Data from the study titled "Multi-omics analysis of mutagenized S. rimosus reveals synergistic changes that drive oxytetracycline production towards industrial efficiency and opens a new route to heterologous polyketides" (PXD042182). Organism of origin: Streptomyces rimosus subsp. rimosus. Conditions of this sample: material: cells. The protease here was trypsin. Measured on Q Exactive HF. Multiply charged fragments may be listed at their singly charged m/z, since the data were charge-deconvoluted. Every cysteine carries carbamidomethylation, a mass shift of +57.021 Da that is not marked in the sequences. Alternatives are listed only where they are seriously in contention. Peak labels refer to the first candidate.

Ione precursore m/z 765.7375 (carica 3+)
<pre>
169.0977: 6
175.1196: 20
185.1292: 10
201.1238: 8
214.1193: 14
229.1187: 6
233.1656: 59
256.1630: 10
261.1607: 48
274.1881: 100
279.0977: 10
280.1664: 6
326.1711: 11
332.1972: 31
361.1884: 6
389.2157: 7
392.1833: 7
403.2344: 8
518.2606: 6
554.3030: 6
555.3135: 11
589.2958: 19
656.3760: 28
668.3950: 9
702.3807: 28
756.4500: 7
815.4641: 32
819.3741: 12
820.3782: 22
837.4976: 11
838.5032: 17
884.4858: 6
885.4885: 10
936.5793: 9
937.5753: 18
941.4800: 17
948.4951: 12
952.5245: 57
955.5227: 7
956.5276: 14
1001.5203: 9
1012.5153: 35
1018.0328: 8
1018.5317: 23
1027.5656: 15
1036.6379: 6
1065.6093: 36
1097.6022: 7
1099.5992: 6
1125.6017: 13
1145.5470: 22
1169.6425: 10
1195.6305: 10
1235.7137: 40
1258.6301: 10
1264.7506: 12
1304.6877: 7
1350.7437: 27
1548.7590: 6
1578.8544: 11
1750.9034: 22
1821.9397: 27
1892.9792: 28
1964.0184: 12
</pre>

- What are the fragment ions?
  175.12 = y1, 274.19 = y2, 389.22 = y3, 518.26 = y4, 589.30 = y5, 702.38 = y6, 815.46 = y7, 952.52 = y8, 1065.61 = y9, 1235.71 = y11, 1350.74 = y12, 1578.85 = y14, 1750.90 = y16, 1821.94 = y17, 1892.98 = y18, 1964.02 = y19, 1018.03 = y20^2, 261.16 = b2, 332.20 = b3, 403.23 = b4, 233.17 = a2, 185.13 = internal-LA, 201.12 = internal-DL-CO, 214.12 = internal-AAA, 229.12 = internal-DL

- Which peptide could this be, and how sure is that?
  FLAAAAGDDLDGLLHLLAEDVR
Certainty: 0.99

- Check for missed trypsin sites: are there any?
  It has none.

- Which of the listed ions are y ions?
  y1, y2, y3, y4, y5, y6, y7, y8, y9, y11, y12, y14, y16, y17, y18, y19 and y20.

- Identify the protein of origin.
  ECF RNA polymerase sigma factor SigJ (sigJ6, A0ABY3ZBY6), residues 184 to 205.